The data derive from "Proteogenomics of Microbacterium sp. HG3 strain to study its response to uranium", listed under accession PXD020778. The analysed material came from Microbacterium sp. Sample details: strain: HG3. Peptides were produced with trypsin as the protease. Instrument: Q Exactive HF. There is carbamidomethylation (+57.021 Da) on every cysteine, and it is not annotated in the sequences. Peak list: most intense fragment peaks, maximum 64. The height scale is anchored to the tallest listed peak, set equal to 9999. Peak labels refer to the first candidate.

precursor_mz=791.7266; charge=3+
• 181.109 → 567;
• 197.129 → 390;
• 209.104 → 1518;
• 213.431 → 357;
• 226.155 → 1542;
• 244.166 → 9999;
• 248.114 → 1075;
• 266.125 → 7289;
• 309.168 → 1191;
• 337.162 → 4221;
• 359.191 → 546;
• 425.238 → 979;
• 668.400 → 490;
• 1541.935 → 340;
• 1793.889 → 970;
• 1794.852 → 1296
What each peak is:
181.109  internal HA-CO
197.129  internal PV
209.104  internal HA
226.155  y2-H2O
244.166  y2
248.114  b3-H2O
266.125  b3
309.168  a4
337.162  b4
359.191  y3
425.238  internal PVID
668.400  y6
Sequences that fit: {"AGHAPATRPADDLSACNPVIDPK": 0.60}
Neutral mass: 2372.158 Da